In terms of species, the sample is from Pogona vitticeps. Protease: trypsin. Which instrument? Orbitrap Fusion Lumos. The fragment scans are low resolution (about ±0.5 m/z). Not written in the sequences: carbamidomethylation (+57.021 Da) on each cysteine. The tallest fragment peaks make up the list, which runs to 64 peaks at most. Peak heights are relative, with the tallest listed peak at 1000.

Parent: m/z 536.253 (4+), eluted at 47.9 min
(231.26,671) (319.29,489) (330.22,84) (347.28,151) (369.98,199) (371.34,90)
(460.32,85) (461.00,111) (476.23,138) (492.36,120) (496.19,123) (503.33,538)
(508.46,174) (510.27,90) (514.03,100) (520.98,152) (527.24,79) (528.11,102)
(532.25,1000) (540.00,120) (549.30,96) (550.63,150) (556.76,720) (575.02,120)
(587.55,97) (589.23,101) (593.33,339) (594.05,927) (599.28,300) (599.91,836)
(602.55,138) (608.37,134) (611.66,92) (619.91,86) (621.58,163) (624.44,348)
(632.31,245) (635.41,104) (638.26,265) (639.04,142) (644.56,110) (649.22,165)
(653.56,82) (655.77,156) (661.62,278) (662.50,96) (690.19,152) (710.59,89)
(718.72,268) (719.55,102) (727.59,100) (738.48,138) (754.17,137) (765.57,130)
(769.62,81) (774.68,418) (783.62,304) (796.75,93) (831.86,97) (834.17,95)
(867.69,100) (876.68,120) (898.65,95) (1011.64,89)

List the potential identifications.
CWECGAHYKLVHEKIPD
Estimated confidence: secure, 99%
Other contenders: none

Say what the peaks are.
231.26 -> y2 | 738.48 -> y6 | 540.00 -> y9^2 | 621.58 -> y10^2 | 690.19 -> y11^2 | 754.17 -> y13^2 | 503.33 -> y13^3 | 834.17 -> y14^2 | 556.76 -> y14^3 | 898.65 -> y15^2 | 653.56 -> b10^2 | 319.29 -> a2 | 347.28 -> b2 or b5^2 | 476.23 -> b3 or y8^2

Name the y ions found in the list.
y2, y6, y9, y10, y11, y13, y14 and y15.

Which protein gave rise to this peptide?
Cytochrome c oxidase subunit 5B, mitochondrial (COX5B, A0ABM5G0W0), residues 113 to 129.

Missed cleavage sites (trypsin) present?
Missed cleavage count: 2; located after K9 and K14.